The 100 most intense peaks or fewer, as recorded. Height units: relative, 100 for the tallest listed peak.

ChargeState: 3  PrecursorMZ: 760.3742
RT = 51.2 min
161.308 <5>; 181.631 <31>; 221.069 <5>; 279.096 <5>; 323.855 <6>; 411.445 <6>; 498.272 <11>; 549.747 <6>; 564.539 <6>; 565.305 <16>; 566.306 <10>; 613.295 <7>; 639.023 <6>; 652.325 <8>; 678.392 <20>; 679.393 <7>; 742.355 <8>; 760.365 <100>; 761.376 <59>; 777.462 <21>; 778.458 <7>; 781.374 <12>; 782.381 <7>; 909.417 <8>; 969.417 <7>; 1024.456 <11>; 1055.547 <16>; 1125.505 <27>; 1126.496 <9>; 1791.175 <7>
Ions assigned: {"1125.505": "y10", "777.462": "b8", "678.392": "b7", "565.305": "b6", "1055.547": "b10", "781.374": "y7", "1024.456": "y9", "566.306": "b6 M+1", "652.325": "y6", "909.417": "y8", "782.381": "y7 M+1", "679.393": "b7 M+1", "778.458": "b8 M+1", "279.096": "int YD"}
Top candidate: GSHGIIIVYDVTDQESFN[Deamidated]GVK [45%]; else other [55%]

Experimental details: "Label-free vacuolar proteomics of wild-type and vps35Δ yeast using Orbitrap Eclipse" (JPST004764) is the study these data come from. Organism: Saccharomyces cerevisiae. Conditions of this sample: strain: BY4741; material: isolated vacuoles; genotype: vps35 deletion; time: stationary phase. Protein cleavage by trypsin. The peptide ions were fragmented by HCD; the mass spectrometer was Orbitrap Eclipse.